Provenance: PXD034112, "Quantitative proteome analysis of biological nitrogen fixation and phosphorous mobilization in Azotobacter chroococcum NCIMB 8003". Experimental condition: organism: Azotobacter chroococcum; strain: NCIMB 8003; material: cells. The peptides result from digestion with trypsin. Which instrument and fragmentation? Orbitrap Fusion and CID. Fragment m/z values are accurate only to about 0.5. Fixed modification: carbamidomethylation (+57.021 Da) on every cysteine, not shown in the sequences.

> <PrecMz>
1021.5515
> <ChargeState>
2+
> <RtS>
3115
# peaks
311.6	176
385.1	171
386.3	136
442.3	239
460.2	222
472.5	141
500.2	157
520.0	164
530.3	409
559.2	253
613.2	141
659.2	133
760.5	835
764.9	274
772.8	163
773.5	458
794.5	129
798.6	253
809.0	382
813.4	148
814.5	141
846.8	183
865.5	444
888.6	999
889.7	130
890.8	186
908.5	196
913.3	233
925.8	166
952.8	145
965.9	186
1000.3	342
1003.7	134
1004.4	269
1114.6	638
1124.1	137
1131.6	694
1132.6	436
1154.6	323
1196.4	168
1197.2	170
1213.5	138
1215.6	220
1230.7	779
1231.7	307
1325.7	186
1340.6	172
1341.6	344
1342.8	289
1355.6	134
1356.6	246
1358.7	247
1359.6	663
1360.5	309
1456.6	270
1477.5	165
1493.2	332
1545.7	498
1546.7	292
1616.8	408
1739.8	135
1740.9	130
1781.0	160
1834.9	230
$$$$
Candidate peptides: {"IAEIAWQVNEKTENIGAR": "50%", "LAEIAWQVNEKTENIGAR": "50%"}
Neutral mass: 2041.088 Da
Identified fragments (first sequence): y8 = 888.6, y7 = 760.5, y11 = 1230.7, y10 = 1131.6, y10 M+1 = 1132.6, y5 = 530.3, b10 = 1154.6, y11 M+1 = 1231.7, y12 = 1358.7, b15 = 1739.8, y6 = 659.2, y8 M+1 = 889.7, b15 M+1 = 1740.9, b7-H2O = 794.5